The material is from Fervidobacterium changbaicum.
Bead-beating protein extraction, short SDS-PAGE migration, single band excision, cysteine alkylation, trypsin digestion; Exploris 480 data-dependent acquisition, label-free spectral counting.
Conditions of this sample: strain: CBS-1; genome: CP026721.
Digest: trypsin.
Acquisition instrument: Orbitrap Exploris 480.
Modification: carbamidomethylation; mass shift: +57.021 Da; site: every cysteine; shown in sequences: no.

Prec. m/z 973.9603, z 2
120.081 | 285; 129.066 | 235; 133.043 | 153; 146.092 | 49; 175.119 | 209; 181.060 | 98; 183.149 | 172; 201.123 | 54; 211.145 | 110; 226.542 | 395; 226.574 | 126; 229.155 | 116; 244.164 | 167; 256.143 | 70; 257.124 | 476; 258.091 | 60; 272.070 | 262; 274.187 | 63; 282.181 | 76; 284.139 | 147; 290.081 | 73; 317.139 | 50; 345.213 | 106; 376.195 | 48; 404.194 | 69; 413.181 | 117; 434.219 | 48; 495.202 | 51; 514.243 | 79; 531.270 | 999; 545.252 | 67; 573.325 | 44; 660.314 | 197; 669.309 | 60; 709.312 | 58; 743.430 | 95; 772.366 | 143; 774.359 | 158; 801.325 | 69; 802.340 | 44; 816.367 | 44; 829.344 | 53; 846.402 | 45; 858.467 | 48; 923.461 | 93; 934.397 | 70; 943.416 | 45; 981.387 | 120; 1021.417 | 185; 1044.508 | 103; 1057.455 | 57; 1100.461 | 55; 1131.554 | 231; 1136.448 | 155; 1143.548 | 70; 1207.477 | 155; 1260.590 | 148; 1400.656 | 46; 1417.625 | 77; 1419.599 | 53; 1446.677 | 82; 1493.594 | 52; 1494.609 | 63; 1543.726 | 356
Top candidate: GAQFPWESADDGLEVTPK
Probability: 99%
Alternatives: none in contention
Elemental formula: C87H127N21O30
Theoretical neutral mass: 1945.9058 Da
Precursor error: +0.1 ppm
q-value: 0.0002
Protein's organism: Fervidobacterium changbaicum
Observed mass: 1945.906 Da
Order not fixed by the main ion series: G1-A2, S8-D11, G12-L13, E14-V15, P17-K18
Interpreted peaks: {"244.16": "y2", "345.21": "y3", "573.33": "y5", "743.43": "y7", "1131.55": "y11", "1260.59": "y12", "1446.68": "y13", "1543.73": "y14", "772.37": "y14^2+", "129.07": "b2", "257.12": "b3", "404.19": "b4", "816.37": "b7", "669.31": "b6-H2O", "376.20": "a4", "413.18": "internal PWE", "120.08": "immonium F"}